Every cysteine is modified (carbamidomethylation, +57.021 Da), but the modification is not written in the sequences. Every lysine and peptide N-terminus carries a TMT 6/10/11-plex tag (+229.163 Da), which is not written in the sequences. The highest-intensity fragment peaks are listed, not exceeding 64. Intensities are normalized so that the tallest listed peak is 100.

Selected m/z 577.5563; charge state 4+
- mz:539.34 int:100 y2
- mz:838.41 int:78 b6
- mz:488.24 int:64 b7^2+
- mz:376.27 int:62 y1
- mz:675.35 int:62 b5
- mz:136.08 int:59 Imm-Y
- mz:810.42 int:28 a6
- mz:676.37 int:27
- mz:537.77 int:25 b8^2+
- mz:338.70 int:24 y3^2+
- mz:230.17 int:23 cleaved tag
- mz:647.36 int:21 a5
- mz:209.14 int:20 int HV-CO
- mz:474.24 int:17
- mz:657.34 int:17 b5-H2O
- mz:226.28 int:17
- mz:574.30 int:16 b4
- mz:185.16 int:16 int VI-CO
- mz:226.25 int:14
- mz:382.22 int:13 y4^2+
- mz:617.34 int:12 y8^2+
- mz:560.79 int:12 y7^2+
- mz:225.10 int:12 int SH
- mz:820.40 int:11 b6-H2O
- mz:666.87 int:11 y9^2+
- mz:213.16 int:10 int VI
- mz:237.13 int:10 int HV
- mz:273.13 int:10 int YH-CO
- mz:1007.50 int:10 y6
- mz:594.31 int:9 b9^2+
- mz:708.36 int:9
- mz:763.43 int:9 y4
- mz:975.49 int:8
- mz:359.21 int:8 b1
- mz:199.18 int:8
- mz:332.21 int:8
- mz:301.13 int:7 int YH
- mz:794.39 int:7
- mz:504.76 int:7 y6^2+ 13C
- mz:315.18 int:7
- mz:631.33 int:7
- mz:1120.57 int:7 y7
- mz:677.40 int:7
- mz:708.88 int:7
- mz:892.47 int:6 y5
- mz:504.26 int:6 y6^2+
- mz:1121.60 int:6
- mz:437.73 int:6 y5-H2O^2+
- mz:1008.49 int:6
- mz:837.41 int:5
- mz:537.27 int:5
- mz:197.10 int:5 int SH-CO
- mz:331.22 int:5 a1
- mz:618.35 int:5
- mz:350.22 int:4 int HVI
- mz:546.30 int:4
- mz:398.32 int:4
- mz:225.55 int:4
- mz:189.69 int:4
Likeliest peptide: ETGGTYHVILDESHYK
Confidence: 99%
Mods: only the fixed ones | Elemental formula: C98[13C]8H161N23[15N]2O32 | Calculated monoisotopic mass: 2306.1949 Da | Explained intensity: 81% | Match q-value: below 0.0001 | Order taken from the database: T2-G4

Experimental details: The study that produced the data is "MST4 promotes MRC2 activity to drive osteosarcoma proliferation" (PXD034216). Origin (species): Homo sapiens. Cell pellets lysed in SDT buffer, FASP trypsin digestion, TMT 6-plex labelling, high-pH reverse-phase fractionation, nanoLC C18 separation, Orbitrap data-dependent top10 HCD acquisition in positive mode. Sample conditions: strain: SaOS-2; material: osteosarcoma cells; tmt mix: MST4 overexpression and empty vector control, three replicates each. Enzymatic digestion was performed using trypsin. These are HCD spectra acquired on Orbitrap Fusion.